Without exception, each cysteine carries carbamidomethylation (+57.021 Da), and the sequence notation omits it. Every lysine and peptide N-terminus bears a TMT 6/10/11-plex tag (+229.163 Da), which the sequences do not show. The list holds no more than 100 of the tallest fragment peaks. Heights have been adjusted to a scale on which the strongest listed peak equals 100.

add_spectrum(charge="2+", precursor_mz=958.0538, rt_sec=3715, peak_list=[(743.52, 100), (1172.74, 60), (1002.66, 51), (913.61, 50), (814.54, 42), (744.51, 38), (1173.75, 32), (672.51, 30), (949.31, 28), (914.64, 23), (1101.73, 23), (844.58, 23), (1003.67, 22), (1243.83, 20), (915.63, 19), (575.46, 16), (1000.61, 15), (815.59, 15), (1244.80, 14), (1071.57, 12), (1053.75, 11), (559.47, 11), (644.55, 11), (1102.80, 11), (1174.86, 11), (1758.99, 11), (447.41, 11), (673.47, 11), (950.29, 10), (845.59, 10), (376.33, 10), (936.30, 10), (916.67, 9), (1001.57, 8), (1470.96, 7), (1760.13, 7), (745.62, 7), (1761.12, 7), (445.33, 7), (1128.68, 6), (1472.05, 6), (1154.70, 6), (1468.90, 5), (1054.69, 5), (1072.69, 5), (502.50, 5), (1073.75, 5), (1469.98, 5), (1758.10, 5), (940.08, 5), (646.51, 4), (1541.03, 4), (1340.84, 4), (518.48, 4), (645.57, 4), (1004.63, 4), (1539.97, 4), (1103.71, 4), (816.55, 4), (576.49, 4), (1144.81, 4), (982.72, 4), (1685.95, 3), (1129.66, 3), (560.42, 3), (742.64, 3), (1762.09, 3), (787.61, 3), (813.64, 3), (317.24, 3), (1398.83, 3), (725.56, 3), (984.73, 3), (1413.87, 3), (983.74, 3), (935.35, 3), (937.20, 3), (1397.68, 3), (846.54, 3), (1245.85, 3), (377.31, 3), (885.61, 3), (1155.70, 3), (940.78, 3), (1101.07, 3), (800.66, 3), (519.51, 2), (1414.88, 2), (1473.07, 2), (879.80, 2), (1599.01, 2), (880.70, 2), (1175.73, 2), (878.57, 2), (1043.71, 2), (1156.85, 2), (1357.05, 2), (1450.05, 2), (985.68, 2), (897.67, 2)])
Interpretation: SQGGIAAVSATPAGAAK
Estimated confidence: 99%
Elemental formula: C77[13C]8H145N21[15N]2O26
Cleavages seen: 15 of 16
Precursor neutral mass: 1914.093 Da
Residues the ladder does not order: T11-P12
Fragment ions:
m/z 376.33: y1
m/z 447.41: y2
m/z 518.48: y3
m/z 575.46: y4
m/z 646.51: y5
m/z 844.58: y7
m/z 915.63: y8
m/z 1002.66: y9
m/z 1101.73: y10
m/z 1172.74: y11
m/z 1243.83: y12
m/z 1413.87: y14
m/z 1470.96: y15
m/z 1599.01: y16
m/z 317.24: b1
m/z 445.33: b2
m/z 559.47: b4
m/z 672.51: b5
m/z 814.54: b7
m/z 913.61: b8
m/z 1000.61: b9
m/z 1071.57: b10
m/z 1340.84: b13
m/z 1468.90: b15
m/z 1539.97: b16
m/z 897.67: y8-H2O
m/z 984.73: y9-H2O
m/z 982.72: b9-H2O
m/z 1053.75: b10-H2O
m/z 644.55: a5
m/z 885.61: a8
m/z 1043.71: a10
m/z 743.52: y6 or b6
m/z 949.31: p-H2O++
m/z 377.31: y1 isotope
m/z 560.42: b4 isotope
m/z 576.49: y4 isotope
m/z 673.47: b5 isotope
m/z 815.59: b7 isotope
m/z 845.59: y7 isotope
m/z 914.64: b8 isotope
m/z 916.67: y8 isotope
m/z 1001.57: b9 isotope
m/z 1003.67: y9 isotope
m/z 1072.69: b10 isotope
m/z 1102.80: y10 isotope
m/z 1173.75: y11 isotope
m/z 1244.80: y12 isotope
m/z 1414.88: y14 isotope
m/z 1469.98: b15 isotope
m/z 1472.05: y15 isotope
m/z 1541.03: b16 isotope

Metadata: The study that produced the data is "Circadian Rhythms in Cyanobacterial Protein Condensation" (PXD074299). The sample originates from Synechococcus elongatus PCC 7942 = FACHB-805. Experimental condition: strain: PCC 7942; time: dusk; extract: insoluble pellet fraction. Digestion of the proteins employed trypsin. Setup: Orbitrap Fusion Lumos, CID. Low-resolution MS/MS; allow 0.5 m/z on fragment masses.